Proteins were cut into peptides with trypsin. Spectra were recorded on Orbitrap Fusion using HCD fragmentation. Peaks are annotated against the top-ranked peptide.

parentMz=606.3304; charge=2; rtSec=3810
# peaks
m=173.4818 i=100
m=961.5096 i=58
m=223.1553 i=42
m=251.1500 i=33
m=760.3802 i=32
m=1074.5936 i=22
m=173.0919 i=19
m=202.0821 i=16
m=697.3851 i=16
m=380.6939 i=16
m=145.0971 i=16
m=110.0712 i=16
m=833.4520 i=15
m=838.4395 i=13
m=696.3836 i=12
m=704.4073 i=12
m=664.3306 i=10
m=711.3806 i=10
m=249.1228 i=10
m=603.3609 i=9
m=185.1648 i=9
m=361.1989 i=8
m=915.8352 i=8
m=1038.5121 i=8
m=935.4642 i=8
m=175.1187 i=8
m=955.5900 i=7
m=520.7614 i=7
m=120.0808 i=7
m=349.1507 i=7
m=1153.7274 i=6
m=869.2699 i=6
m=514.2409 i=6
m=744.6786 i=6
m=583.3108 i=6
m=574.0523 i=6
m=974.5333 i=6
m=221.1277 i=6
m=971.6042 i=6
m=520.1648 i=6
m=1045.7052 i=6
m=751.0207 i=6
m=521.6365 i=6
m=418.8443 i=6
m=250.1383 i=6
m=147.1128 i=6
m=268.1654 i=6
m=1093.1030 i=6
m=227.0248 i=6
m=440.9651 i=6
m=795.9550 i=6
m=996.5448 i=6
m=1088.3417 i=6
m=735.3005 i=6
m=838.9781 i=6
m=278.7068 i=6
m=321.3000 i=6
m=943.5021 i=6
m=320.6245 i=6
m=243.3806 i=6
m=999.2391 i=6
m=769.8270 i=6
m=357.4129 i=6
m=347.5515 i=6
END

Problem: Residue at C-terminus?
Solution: Arginine [R].

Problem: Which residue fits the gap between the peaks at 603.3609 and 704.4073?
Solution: A difference of 101.0464 is observed; it matches threonine (T), residue mass 101.0477.

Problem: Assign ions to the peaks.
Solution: 110.0712 [immonium H] | 120.0808 [immonium F] | 175.1187 [y1] | 223.1553 [a2] | 251.1500 [b2] | 361.1989 [b3-H2O] | 603.3609 [y5] | 704.4073 [y6] | 833.4520 [y7] | 943.5021 [y8-H2O] | 961.5096 [y8] | 1074.5936 [y9]

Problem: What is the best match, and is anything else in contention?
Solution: HLQETAPFLR - near certain